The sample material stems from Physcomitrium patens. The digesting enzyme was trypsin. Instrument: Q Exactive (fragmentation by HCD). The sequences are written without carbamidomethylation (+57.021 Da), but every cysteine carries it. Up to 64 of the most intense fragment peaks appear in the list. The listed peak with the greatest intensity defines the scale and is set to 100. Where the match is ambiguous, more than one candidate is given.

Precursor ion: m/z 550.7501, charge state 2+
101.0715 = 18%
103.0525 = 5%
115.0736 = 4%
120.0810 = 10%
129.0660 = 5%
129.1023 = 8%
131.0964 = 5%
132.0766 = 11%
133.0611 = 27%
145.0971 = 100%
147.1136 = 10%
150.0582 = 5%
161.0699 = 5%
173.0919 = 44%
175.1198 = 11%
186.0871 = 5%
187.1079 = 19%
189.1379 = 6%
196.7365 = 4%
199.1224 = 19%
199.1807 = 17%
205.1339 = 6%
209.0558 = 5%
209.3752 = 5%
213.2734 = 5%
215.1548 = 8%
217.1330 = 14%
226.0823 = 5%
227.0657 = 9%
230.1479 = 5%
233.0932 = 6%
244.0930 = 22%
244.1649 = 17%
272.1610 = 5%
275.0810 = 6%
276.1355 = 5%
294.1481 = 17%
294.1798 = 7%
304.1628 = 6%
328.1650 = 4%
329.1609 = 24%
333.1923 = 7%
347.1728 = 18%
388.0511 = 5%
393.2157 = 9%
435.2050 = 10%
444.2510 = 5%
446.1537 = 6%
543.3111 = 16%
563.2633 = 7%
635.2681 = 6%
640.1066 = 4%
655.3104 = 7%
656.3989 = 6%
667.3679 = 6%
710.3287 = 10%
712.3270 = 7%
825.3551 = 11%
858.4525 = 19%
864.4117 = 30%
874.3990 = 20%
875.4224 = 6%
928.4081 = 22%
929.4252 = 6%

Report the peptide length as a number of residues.
10 residues in total.

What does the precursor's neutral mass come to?
M = (m/z − 1.00728) × 2 = 1099.486 Da.

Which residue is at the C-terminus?
Lysine (K).

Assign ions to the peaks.
145.0971 is a2 | 173.0919 is b2 | 864.4117 is y8-CH4SO | 928.4081 is y8 | 294.1481 is y2 | 147.1136 is y1 | 120.0810 is immonium F | 393.2157 is y3 | 129.1023 is y1-H2O | 655.3104 is y5 | 230.1479 is y2-CH4SO | 276.1355 is y2-H2O | 328.1650 is y5++

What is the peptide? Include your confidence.
TAGDTFDVM[+15.9949]K
Reliability: 98%
Probably co-isolated: DQSDIPTTPK, charge 2, m/z 551.27; its peaks: 244.0930 is b2 | 244.1649 is y2 | 446.1537 is b4 | 543.3111 is y5 | 656.3989 is y6 | 858.4525 is y8